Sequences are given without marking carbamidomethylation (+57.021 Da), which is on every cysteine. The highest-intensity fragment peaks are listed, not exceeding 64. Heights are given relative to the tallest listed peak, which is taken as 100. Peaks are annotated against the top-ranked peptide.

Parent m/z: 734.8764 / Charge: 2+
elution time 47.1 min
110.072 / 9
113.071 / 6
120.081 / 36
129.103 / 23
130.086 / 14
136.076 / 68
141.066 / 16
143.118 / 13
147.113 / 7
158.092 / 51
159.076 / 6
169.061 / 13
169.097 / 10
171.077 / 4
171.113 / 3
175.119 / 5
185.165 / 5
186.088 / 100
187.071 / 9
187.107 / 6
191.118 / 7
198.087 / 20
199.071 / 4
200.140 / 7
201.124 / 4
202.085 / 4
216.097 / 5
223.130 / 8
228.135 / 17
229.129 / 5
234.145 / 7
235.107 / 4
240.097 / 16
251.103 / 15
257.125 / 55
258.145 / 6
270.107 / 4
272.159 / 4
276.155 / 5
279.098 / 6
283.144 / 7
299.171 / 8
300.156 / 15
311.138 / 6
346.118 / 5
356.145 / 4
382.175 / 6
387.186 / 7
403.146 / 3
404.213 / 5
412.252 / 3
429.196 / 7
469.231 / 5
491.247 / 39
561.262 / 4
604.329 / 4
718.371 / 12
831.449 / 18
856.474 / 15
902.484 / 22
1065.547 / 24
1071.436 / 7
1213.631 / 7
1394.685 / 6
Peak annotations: 147.11 [y1+ +K]; 276.16 [y2+ +E]; 404.21 [y3+ +Q]; 491.25 [y4+ +S]; 604.33 [y5+ +I]; 718.37 [y6+ +N]; 831.45 [y7+ +L]; 902.48 [y8+ +A]; 186.09 [b2+ +NA]; 257.13 [b3+ +A]; 1065.55 [b10+]; 129.10 [y1-H2O+]; 130.09 [y1-NH3+]; 258.15 [y2-H2O+]; 387.19 [y3-NH3+]; 169.06 [b2-NH3+]; 240.10 [b3-NH3+]; 158.09 [a2+]; 229.13 [a3+]; 198.09 [internal-SQ-H2O]; 200.14 [internal-LN-CO]; 201.12 [internal-IS]; 216.10 [internal-SQ]; 228.14 [internal-LN]; 235.11 [internal-YA]; 283.14 [internal-FY-CO]; 299.17 [internal-ALN]; 311.14 [internal-FY]; 382.18 [internal-AFY]; 412.25 [internal-ALNI]; 120.08 [imm(F)]; 136.08 [imm(Y)]
Sequence: NAAFYALNISQEK
Certainty: near certain
Runners-up: none found
Mods: none; Elemental formula: C66H101N17O21; Precursor mass error: +1.7 ppm; Share of listed intensity explained: 73%; Cleavages seen: 10 of 12; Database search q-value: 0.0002; Precursor neutral mass: 1467.738 Da; Order taken from the database: N1-A2, F4-Y5

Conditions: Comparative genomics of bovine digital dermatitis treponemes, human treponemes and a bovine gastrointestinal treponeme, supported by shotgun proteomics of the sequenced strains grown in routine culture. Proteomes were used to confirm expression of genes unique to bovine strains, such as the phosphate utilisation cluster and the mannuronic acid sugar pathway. The sample: organism: Treponema pedis; material: cell pellet. The enzyme used for digestion was trypsin. Instrument | Q Exactive.